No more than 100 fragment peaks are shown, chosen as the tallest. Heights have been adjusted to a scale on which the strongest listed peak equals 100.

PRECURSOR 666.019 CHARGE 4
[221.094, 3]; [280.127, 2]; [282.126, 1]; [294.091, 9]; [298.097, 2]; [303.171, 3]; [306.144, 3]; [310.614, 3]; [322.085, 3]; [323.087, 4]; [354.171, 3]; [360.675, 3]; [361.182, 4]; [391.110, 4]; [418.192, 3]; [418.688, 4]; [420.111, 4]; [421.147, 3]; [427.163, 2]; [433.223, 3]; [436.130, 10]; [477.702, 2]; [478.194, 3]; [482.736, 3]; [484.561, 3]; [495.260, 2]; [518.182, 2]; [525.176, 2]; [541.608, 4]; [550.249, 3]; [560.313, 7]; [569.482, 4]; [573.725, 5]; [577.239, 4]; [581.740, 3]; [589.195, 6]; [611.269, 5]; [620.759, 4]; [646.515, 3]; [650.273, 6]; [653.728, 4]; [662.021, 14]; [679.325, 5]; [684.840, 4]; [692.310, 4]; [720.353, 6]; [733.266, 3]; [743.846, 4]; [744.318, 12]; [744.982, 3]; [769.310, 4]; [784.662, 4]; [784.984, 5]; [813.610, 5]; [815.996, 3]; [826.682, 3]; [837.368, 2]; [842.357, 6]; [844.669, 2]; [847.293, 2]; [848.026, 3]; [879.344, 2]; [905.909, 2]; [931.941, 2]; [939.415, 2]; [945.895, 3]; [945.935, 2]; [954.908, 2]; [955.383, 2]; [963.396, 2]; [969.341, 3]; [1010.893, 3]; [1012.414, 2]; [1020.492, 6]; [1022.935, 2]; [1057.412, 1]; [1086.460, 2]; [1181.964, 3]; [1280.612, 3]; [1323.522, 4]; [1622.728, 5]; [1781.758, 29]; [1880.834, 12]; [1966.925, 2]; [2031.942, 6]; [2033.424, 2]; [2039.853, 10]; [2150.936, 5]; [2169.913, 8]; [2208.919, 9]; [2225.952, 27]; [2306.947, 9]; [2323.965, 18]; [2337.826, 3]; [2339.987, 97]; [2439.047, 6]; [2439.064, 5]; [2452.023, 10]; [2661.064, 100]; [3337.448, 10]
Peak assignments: 560.313 (y4) | 720.353 (y5) | 360.675 (y5^2) | 418.192 (y6^2) | 1020.492 (y8) | 1781.758 (y14) | 1880.834 (y15) | 2225.952 (y18) | 2339.987 (y19) | 2439.047 (y20) | 322.085 (b2) | 436.130 (b3) | 589.195 (b9^2) | 653.728 (b10^2) | 1280.612 (y10-H2O) | 1012.414 (y16-NH3^2) | 2150.936 (y17-H2O) | 2208.919 (y18-NH3) | 294.091 (a2) | 2661.064 (precursor)
Likeliest peptide: C(+119.00)VNGQC(+57.02)VC(+57.02)HEGFMGKDC(+57.02)KEQR, high
Elemental formula: C103H165N35O36S6 | Calculated mass: 2660.0481 Da | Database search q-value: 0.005 | Species: Homo sapiens | Neutral mass: 2660.047 Da

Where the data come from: Material from Homo sapiens was analysed. Proteins were proteolysed with trypsin. The mass spectrometer was timsTOF Pro. Fragments with a clear isotope pattern were recalculated as singly charged ions.